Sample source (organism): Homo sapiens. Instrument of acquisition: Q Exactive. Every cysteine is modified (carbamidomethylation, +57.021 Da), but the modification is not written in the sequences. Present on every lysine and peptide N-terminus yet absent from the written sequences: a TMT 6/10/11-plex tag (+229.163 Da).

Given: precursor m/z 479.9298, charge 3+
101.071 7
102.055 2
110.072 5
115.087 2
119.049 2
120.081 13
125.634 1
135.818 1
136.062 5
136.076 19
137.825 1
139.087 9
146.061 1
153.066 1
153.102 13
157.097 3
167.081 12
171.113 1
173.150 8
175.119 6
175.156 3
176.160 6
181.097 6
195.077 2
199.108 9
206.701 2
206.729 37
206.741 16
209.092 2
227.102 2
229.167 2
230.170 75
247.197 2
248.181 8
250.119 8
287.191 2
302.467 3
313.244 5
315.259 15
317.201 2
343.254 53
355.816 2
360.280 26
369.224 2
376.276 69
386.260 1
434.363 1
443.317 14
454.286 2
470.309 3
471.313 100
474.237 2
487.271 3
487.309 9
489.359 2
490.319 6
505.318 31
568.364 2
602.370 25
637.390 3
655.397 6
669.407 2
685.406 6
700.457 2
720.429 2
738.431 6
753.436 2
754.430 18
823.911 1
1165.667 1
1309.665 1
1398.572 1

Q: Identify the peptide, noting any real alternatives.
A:
1. LQPST(+79.97)PEK | confident

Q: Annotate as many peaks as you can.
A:
- 101.071: immonium Q
- 102.055: immonium E
- 199.108: int(PE-CO)
- 209.092: int(PE-H2O)
- 227.102: int(PE)
- 230.170: intact tag
- 315.259: a1
- 343.254: b1
- 376.276: y1
- 443.317: a2
- 454.286: b2-NH3
- 471.313: b2
- 487.309: y2-H2O
- 505.318: y2
- 568.364: b3
- 602.370: y3
- 637.390: b4-H2O
- 655.397: b4
- 685.406: y4-H3PO4
- 738.431: b5-H3PO4

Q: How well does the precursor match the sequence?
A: A theoretical m/z of 479.9300 puts the error at -0.4 ppm.

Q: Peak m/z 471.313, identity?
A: The peak at m/z 471.313 is the ion b2, which here means the first 2 residues (LQ), charge 1+.

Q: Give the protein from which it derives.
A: Fizzy-related protein homolog (FZR1, Q9UM11), residues 117 to 124.

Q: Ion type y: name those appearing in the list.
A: y1, y2 and y3.